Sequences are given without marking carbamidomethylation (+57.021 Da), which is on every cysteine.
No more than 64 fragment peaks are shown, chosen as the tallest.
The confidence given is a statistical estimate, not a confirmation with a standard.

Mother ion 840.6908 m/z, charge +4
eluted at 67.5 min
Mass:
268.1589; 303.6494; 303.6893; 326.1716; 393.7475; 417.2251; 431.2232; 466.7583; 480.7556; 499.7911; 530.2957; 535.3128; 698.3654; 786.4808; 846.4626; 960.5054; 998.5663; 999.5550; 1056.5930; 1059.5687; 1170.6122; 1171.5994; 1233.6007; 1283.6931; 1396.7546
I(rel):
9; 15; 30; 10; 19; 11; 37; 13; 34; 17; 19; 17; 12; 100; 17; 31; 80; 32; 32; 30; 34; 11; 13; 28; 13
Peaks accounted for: 268.1589 -> b4++; 393.7475 -> y7++; 431.2232 -> b6++; 480.7556 -> b7++; 499.7911 -> y9++; 530.2957 -> b8++; 535.3128 -> b4+; 698.3654 -> b5+; 786.4808 -> y7+; 960.5054 -> b7+; 998.5663 -> y9+; 1059.5687 -> b8+; 1170.6122 -> y11+; 1283.6931 -> y12+; 1396.7546 -> y13+
Candidate sequences:
* RLQHYYVVYGSQNNQLIIGDPDPSVKVTR, high, 90%
Elemental formula: C150H235N43O45
Error: -2.4 ppm
Explained intensity: 72%
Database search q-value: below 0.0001
Source protein: Peptide cleavage/export ABC transporter (IGS65_006450, A0AAX1K0V4)
Measured neutral mass: 3358.734 Da
Residues whose order the peaks leave open: R1-H4, Y9-L16, G19-D20, P21-D22, P23-R29

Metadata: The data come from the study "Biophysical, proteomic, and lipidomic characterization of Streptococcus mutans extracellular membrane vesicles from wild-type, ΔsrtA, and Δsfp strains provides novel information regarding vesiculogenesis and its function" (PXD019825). Sampled organism(s): Streptococcus mutans serotype C. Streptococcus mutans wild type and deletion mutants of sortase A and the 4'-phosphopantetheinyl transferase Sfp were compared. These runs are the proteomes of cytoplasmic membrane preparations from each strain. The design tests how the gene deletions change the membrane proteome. Experimental condition: material: cytoplasmic membrane; medium: Terleckyj defined medium; genotype: wild type. Digest: trypsin. Acquisition was done on Q Exactive HF.